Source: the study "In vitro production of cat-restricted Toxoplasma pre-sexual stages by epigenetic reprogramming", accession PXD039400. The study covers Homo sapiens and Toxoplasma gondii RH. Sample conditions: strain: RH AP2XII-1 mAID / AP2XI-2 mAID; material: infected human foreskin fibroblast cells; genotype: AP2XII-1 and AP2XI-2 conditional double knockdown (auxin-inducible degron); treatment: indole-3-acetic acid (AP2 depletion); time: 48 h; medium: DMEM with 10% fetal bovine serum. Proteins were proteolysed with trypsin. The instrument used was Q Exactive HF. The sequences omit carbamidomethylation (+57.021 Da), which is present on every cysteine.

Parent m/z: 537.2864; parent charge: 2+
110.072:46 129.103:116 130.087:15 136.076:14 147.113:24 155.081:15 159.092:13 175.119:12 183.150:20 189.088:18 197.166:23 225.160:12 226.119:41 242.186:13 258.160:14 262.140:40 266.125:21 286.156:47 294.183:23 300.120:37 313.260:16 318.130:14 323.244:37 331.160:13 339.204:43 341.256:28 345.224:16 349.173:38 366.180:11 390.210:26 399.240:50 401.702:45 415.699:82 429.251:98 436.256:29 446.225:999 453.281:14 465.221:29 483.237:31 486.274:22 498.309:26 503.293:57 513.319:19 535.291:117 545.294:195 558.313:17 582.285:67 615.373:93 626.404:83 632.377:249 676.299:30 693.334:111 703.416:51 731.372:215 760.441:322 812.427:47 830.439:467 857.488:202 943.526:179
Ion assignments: y_1 = 147.113; y_2 = 294.183; y_5 = 632.377; y_6 = 703.416; y_7 = 760.441; y_8 = 857.488; y_8^2+ = 429.251; y_1-H2O = 129.103; y_1-NH3 = 130.087; a_2 = 189.088; int. PGA = 226.119; int. PLQ = 339.204; int. PGAPL = 436.256; int. PLQF = 486.274
Rank 1: SEPGAPLQFK (confidence 99%)
Modifications: none | Formula: C49H76N12O15 | Precursor mass error: +2.7 ppm | Bonds covered: 6 of 9 | Organism: Toxoplasma gondii | Neutral mass: 1072.558 Da
Likely also present: KLVWVPSDK, 2+, precursor 536.32. Ions: b_2 = 242.186; y_2 = 262.140; b_3 = 341.256; y_3 = 349.173; y_4 = 446.225; y_5 = 545.294; b_5 = 626.404; y_6 = 731.372; y_7 = 830.439; y_8 = 943.526